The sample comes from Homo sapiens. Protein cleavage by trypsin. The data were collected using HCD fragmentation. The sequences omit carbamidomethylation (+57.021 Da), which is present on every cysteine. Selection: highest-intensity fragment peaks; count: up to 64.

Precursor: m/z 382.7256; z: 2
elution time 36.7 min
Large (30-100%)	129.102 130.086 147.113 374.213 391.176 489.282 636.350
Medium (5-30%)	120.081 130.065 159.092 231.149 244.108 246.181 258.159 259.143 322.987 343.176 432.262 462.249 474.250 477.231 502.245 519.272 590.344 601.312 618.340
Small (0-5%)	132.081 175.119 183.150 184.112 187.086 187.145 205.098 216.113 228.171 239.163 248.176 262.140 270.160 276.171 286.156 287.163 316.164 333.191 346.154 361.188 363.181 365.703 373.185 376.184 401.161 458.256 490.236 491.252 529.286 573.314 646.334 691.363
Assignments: y1 (147.11) | y2 (246.18) | y3 (432.26) | y4 (489.28) | y5 (636.35) | b2 (276.17) | b3 (333.19) | b4 (519.27) | b5 (618.34) | y1-H2O (129.10) | y1-NH3 (130.09) | y2-H2O (228.17) | b2-H2O (258.16) | b2-NH3 (259.14) | b3-NH3 (316.16) | b4-NH3 (502.25) | b5-NH3 (601.31) | a2 (248.18) | a5 (590.34) | parent-NH3 2+ (374.21) | internal FG (205.10) | internal GW-CO (216.11) | internal GW (244.11) | internal WV (286.16) | internal GWV (343.18) | internal FGW (391.18) | immonium F (120.08) | immonium W (159.09)
Shortlist:
  KFGWVK (prob. 0.99)
Molecular formula: C39H57N9O7
Calculated monoisotopic mass: 763.4381 Da
Bond coverage: 5 of 5
Neutral mass: 763.437 Da
Order not fixed by the main ion series: none